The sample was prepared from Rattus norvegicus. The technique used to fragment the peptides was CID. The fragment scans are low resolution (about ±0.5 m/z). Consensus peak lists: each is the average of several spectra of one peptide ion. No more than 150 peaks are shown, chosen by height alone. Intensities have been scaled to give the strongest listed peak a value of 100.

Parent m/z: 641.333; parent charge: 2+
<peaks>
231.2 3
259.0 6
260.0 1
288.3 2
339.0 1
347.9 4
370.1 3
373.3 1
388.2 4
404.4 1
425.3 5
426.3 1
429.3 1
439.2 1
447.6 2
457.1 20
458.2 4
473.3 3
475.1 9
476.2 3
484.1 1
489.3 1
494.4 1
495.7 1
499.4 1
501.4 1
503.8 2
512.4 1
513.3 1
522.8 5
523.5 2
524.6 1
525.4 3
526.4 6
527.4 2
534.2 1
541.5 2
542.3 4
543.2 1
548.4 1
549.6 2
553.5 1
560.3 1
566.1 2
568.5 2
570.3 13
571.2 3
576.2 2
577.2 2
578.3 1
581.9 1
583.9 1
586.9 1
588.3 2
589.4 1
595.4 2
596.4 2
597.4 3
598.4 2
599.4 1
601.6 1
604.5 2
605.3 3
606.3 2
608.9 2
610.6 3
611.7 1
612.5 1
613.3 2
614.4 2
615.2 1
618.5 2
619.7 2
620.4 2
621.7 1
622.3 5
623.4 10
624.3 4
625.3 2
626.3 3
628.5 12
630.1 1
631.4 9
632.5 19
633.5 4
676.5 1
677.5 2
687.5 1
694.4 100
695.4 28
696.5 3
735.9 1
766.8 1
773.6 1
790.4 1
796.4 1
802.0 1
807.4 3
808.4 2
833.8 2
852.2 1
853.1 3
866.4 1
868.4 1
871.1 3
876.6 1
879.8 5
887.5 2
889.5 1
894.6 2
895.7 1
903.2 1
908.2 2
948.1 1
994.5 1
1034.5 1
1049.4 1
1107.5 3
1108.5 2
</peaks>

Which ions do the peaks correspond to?
231.2 a2, 259.0 b2, 347.9 y6²⁺, 370.1 b3-H2O, 388.2 b3, 425.3 y3, 426.3 y3 isotope, 457.1 b4-H2O, 475.1 b4, 476.2 b4 isotope, 526.4 y4, 527.4 y4 isotope, 570.3 b5-H2O, 588.3 b5, 589.4 b5 isotope, 597.4 y5, 598.4 y5 isotope, 632.5 precursor-H2O²⁺, 694.4 y6, 695.4 y6 isotope, 1107.5 b10, 1108.5 b10 isotope

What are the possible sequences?
Q(pyro)FESLPATHIR
Assignment confidence: confident

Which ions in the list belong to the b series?
b2, b3, b4, b5 and b10.

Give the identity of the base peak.
At m/z 694.4 the ion is y6, which denotes the last 6 residues (PATHIR), charge 1+.

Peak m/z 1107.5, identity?
m/z 1107.5 = b10; the first 10 residues (QFESLPATHI), charge 1+.